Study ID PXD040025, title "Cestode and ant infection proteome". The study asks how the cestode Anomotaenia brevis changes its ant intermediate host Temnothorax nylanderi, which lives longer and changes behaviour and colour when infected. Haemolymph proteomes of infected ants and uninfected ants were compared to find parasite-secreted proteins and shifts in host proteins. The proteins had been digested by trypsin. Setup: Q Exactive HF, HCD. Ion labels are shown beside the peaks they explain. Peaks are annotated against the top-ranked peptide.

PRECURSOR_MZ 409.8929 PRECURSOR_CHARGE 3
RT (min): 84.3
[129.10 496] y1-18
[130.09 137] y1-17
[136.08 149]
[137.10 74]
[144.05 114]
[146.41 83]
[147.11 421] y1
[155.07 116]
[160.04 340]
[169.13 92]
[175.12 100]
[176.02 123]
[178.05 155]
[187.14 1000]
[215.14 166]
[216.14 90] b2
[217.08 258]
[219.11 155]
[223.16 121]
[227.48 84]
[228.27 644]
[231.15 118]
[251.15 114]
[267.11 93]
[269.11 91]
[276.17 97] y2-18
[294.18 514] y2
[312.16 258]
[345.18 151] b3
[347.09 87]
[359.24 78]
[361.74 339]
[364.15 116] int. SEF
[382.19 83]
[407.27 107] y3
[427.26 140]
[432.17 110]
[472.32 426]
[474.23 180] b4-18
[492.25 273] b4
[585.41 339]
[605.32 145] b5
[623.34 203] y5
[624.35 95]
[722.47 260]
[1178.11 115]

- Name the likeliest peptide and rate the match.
  KSEFLDTLFK (prob. 0.99)

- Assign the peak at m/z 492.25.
  mz=492.25; ion=b4; description=the first 4 residues (KSEF), charge 1+

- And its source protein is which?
  Uncharacterized protein LOC112453786 isoform X1 (LOC112453786, A0A6J1PLF4, Temnothorax curvispinosus), residues 277 to 286 (shared; other genes: 1).